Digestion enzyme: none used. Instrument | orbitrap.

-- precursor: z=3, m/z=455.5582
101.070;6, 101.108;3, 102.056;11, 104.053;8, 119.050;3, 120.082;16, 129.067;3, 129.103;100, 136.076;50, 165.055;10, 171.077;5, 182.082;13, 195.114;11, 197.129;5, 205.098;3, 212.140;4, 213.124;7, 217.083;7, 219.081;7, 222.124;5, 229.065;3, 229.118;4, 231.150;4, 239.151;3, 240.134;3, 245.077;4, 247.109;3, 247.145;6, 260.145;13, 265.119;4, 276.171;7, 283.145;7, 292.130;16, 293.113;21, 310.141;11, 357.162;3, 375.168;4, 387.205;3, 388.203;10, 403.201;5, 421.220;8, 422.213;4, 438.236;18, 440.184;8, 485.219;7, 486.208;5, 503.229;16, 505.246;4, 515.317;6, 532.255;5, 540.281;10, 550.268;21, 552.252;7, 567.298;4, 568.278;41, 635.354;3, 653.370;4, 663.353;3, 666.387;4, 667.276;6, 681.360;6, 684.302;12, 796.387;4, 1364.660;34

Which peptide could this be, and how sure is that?
KFYEIDMKQY, probability 99%

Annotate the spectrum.
Imm-Q (101.07), a1 (101.11), Imm-E (102.06), Imm-M (104.05), Imm-F (120.08), Imm-Y (136.08), y1 (182.08), b2 (276.17), y2-H2O (292.13), y2-NH3 (293.11), y2 (310.14), internal DMK (375.17), internal MKQ (388.20), b3-H2O (421.22), b3-NH3 (422.21), y3 (438.24), internal FYE (440.18), internal DMKQ (503.23), a4 (540.28), b4-H2O (550.27), y4-NH3 (552.25), b4 (568.28), a5 (653.37), b5-H2O (663.35), y5-NH3 (667.28), b5 (681.36), y5 (684.30), b6 (796.39), prec (1364.66)

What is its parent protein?
Citron Rho-interacting kinase (CIT, O14578), residues 1750 to 1759.

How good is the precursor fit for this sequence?
The m/z calculates to 455.5567, so the error is +3.3 ppm.

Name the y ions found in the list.
y1, y2, y3 and y5.

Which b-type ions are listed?
b2, b4, b5 and b6.